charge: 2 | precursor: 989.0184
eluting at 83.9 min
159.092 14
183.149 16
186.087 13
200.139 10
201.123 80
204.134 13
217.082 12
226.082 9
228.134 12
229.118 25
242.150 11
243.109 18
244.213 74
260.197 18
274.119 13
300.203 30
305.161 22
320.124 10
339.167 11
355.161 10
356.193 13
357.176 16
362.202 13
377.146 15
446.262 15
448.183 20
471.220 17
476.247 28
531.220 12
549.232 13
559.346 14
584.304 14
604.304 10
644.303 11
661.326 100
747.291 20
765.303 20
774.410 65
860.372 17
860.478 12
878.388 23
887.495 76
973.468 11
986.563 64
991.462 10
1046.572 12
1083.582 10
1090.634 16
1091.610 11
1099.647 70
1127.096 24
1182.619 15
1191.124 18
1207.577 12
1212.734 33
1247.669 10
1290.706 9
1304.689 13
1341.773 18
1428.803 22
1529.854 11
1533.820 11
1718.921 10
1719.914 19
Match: AGGFDTSEIIVLLGQNGTGK, 99%
Modifications: none
Elemental formula: C86H141N23O30
Theoretical neutral mass: 1976.0215 Da
Error: +0.4 ppm
Backbone bonds with an ion: 14 of 19
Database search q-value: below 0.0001
From protein: RNAseL inhibitor-like protein, putative (EHI_156200, B1N3P0)
Location: 416-435
Species: Entamoeba histolytica
Fragment annotation: 186.087 is b3; 204.134 is y2; 217.082 is int DT; 243.109 is int QN; 320.124 is int GFD; 362.202 is y4; 377.146 is int GGFD; 448.183 is b5; 476.247 is y5; 531.220 is b6-H2O; 549.232 is b6; 604.304 is y6; 644.303 is y7-NH3; 661.326 is y7; 747.291 is b8-H2O; 765.303 is b8; 774.410 is y8; 860.372 is b9-H2O; 878.388 is b9; 887.495 is y9; 973.468 is b10-H2O; 986.563 is y10; 1099.647 is y11; 1212.734 is y12; 1341.773 is y13; 1428.803 is y14; 1529.854 is y15

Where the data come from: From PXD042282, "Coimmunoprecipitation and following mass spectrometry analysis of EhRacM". Sample species: Entamoeba histolytica HM-1:IMSS. Sample details: strain: HM-1:IMSS; material: trophozoites; genotype: empty vector (pEhEx-HA mock); treatment: DSP crosslinking; medium: BIS medium; extract: anti-HA co-immunoprecipitation eluate. Digestion was done with trypsin. Instrument used: Orbitrap Fusion Lumos.